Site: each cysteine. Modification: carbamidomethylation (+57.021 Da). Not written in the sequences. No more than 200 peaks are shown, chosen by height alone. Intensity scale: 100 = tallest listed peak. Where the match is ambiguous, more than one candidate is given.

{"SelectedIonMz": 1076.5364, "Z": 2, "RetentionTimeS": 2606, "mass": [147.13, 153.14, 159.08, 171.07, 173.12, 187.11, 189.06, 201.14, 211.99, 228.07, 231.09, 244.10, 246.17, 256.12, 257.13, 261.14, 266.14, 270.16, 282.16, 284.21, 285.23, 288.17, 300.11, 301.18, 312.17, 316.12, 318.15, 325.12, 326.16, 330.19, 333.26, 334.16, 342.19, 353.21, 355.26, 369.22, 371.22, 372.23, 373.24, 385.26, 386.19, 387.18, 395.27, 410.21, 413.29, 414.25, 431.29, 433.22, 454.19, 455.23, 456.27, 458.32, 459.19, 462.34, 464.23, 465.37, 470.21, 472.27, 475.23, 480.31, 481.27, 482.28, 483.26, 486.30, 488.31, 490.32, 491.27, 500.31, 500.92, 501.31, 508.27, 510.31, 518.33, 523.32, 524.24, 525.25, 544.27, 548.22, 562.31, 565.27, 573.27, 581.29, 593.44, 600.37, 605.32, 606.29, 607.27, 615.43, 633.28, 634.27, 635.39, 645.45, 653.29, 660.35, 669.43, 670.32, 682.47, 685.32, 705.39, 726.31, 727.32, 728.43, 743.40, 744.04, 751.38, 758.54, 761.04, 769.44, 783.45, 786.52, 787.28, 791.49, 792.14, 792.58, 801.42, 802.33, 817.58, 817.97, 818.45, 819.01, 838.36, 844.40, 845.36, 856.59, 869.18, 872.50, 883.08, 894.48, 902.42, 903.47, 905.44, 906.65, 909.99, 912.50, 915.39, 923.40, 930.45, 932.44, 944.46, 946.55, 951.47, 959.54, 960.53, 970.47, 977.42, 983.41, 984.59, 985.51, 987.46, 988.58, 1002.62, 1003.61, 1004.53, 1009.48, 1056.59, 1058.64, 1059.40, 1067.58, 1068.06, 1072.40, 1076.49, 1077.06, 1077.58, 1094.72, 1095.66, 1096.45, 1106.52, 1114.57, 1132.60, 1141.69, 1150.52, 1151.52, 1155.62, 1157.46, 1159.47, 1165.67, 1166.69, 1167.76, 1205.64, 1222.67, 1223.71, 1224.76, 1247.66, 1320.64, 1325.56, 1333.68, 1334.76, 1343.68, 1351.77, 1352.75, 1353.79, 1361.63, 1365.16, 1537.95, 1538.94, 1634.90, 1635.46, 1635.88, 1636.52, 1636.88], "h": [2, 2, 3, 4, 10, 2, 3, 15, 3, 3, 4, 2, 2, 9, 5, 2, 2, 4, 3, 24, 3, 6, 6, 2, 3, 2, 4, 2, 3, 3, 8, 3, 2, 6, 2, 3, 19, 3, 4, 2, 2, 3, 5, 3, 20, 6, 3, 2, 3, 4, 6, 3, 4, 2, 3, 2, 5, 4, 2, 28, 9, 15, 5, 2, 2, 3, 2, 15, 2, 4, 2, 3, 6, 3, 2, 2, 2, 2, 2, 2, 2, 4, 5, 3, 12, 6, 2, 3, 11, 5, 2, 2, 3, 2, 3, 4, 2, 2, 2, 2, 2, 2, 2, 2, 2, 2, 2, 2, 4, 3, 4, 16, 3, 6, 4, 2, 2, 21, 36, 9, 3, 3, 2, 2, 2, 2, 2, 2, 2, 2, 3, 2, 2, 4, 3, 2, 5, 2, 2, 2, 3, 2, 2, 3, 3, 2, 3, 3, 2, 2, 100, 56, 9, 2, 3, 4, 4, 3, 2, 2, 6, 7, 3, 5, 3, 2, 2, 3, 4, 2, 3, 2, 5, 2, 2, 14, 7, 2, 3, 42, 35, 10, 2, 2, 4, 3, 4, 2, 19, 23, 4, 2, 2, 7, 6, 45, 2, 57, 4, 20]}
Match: SLSTEPWEGYPNPTIFSVK (secure)
Chemical formula: C100H146N22O31
Explained intensity: 44%
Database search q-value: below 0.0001
Protein match: Dihydroorotate dehydrogenase (pyrD, A9A3M4)
Precursor neutral mass: 2151.058 Da
Residues whose order the peaks leave open: S1-L2, T4-E5, P13-T14
What each peak is: 147.13 y1; 246.17 y2; 333.26 y3; 480.31 y4; 593.44 y5; 791.49 y7; 1002.62 y9; 1165.67 y10; 1222.67 y11; 1351.77 y12; 1634.90 y14; 817.97 y14 2+; 201.14 b2; 288.17 b3; 518.33 b5; 615.43 b6; 801.42 b7; 930.45 b8; 987.46 b9; 1150.52 b10; 1247.66 b11; 1361.63 b12; 462.34 y4-H2O; 984.59 y9-H2O; 1205.64 y11-NH3; 270.16 b3-H2O; 371.22 b4-H2O; 500.31 b5-H2O; 783.45 b7-H2O; 912.50 b8-H2O; 1132.60 b10-H2O; 1343.68 b12-H2O; 173.12 a2; 490.32 a5; 159.08 imm(W); 372.23 b4-H2O isotope; 481.27 y4 isotope; 802.33 b7 isotope; 1003.61 y9 isotope; 1151.52 b10 isotope; 1166.69 y10 isotope; 1223.71 y11 isotope

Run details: The sample analysed here came from Nitrosopumilus maritimus SCM1. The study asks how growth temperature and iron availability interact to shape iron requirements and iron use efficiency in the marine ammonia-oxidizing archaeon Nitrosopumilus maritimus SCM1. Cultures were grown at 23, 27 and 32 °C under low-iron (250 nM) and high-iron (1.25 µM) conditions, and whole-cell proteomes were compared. Sample conditions: strain: SCM1; material: whole cells; medium: trace metal clean medium with 1 mM ammonia. The digest was prepared with trypsin. Instrument for these spectra: Orbitrap Fusion. Fragment m/z values are accurate only to about 0.5.